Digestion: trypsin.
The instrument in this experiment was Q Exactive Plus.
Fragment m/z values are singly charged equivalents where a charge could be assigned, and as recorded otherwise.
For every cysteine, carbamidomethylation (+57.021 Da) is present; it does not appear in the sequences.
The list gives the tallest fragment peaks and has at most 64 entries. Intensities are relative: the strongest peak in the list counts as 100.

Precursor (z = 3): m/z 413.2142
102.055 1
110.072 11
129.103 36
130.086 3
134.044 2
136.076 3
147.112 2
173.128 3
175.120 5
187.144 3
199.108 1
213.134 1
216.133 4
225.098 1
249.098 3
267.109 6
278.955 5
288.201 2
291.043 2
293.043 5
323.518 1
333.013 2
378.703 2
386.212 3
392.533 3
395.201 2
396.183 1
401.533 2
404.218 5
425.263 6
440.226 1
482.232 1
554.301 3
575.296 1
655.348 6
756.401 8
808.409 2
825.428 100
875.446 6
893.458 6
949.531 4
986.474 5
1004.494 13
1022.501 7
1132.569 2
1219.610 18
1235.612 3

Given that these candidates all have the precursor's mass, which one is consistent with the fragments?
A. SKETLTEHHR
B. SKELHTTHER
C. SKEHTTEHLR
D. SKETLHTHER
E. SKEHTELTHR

C, SKEHTTEHLR.

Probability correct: 99%
Fragment matches:
mz,ion
1004.494,y8-H2O
110.072,H immonium
756.401,y6
1022.501,y8
875.446,y7-H2O
893.458,y7
655.348,y5
425.263,y3
175.120,y1
216.133,b2
554.301,y4
378.703,y6²⁺
395.201,internal-KEH
1132.569,y9-H2O
288.201,y2
102.055,E immonium
213.134,y3²⁺
199.108,b2-NH3
482.232,b4